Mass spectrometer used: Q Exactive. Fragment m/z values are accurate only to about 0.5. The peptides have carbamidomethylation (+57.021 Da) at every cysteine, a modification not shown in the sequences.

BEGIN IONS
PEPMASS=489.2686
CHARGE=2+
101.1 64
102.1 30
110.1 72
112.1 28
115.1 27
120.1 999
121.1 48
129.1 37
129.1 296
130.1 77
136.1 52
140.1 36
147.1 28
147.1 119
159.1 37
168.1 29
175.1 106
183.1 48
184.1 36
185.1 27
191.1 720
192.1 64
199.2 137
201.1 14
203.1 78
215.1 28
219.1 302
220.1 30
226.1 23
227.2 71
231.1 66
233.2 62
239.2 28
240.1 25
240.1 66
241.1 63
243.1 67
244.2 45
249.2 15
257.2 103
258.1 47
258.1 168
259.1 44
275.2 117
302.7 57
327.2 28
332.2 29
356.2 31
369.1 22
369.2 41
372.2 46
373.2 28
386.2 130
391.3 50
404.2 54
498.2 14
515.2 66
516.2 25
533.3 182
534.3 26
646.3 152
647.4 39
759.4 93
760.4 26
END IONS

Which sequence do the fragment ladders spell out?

Precursor record: m/z 489.2686 | charge 2+ | neutral mass 976.523 Da.

y ladder from the C-terminus, baseline water + proton = 19.018:
y1 147.1: +128.1 = K/Q
y2 275.2: +128.1 = K/Q
y3 404.2: +129.0 = E
y4 533.3: +129.1 = E
y5 646.3: +113.0 = L/I
y6 759.4: +113.1 = L/I
Beyond the last y ion, up to the whole peptide (MH+): 218.1 = a gap that fits A + F, or A + M(+15.99), or M + S (order open)

We read the b series from the N-terminus, starting from a proton (1.007):
b2 219.1: +218.1 = a gap that fits A + F, or A + M(+15.99), or M + S (order open)
b3 332.2: +113.1 = L/I

Reading, N- to C-terminus: [218.1 Da]LLEE(K/Q)(K/Q) (unresolved stretches are given as masses). L = Leu or Ile.

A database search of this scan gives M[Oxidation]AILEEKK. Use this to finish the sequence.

- M[Oxidation]A: calculated 218.073, observed 218.1
Its calculated mass is 976.526 Da, and the precursor gives 976.523.

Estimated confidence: secure, 99%
Fragment matches: 147.1 -> y1, 275.2 -> y2, 404.2 -> y3, 533.3 -> y4, 646.3 -> y5, 759.4 -> y6, 219.1 -> b2, 332.2 -> b3, 129.1 -> y1-18, 257.2 -> y2-18, 386.2 -> y3-18, 515.2 -> y4-18, 201.1 -> b2-18, 120.1 -> a1, 191.1 -> a2, 258.1 -> y2-17 or y4-18^2+, 534.3 -> y4 iso1, 647.4 -> y5 iso1, 760.4 -> y6 iso1